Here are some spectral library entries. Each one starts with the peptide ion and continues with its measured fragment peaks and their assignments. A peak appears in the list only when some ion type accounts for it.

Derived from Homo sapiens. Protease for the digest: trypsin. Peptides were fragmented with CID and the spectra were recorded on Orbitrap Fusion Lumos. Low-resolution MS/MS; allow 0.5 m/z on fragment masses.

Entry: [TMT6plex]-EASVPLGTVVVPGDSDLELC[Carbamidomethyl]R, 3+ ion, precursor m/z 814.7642
<peaks>
592.12 | 100% b10(2+)
641.68 | 88% b11(2+)
1161.56 | 74% y10
581.52 | 56% y10(2+)
542.53 | 33% b9(2+)
1281.76 | 19% b11
631.13 | 14% y11(2+)
616.40 | 11% b4
1260.57 | 11% y11
493.01 | 10% b8(2+)
1261.61 | 9% y11 isotope
1359.69 | 7% y12
1360.69 | 7% y12 isotope
680.59 | 6% y12(2+)
966.58 | 6% b8-H2O
577.23 | 5% y4
1083.64 | 4% b9
1182.68 | 4% b10
632.55 | 4% b11-H2O(2+)
984.58 | 4% b8
1143.57 | 4% y10-H2O
617.38 | 3% b4 isotope
448.24 | 3% y3
967.62 | 3% b8-H2O isotope
985.55 | 3% b8 isotope
335.21 | 2% y2
1064.45 | 2% y9
826.50 | 2% b6
892.45 | 2% y7
578.29 | 2% y4 isotope
</peaks>
Match confidence: firm

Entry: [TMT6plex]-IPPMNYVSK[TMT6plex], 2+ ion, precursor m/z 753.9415
<peaks>
1164.63 | 100% y8
582.91 | 96% y8(2+)
343.25 | 27% b1
315.30 | 12% a1
376.28 | 8% y1
1165.62 | 5% y8 isotope
1067.66 | 5% y7
917.57 | 4% a6
463.35 | 4% y2
562.40 | 3% y3
544.34 | 3% y3-H2O
725.37 | 3% y4
839.47 | 3% y5
970.54 | 2% y6
534.35 | 2% y7(2+)
</peaks>
Match confidence: firm

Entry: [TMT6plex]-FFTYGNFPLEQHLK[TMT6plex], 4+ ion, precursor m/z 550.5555
<peaks>
621.01 | 100% y8(2+)
365.29 | 93% y7(3+)
706.53 | 83% y10(2+)
625.38 | 80% b3
376.30 | 77% y1
678.04 | 68% y9(2+)
959.48 | 66% b6
788.35 | 66% b4 or y11(2+)
489.43 | 56% y2
471.43 | 55% y10(3+) or y2-H2O
626.40 | 54% y3
525.70 | 45% y11(3+)
607.37 | 41% b3-H2O
498.92 | 39% y6(2+)
524.34 | 27% b2
960.44 | 23% b6 isotope
377.36 | 23% y1 isotope
845.47 | 23% b5
754.50 | 19% y4
1106.63 | 14% b7
490.34 | 11% y2 isotope
506.29 | 9% b2-H2O
627.42 | 9% y3 isotope
</peaks>
Match confidence: firm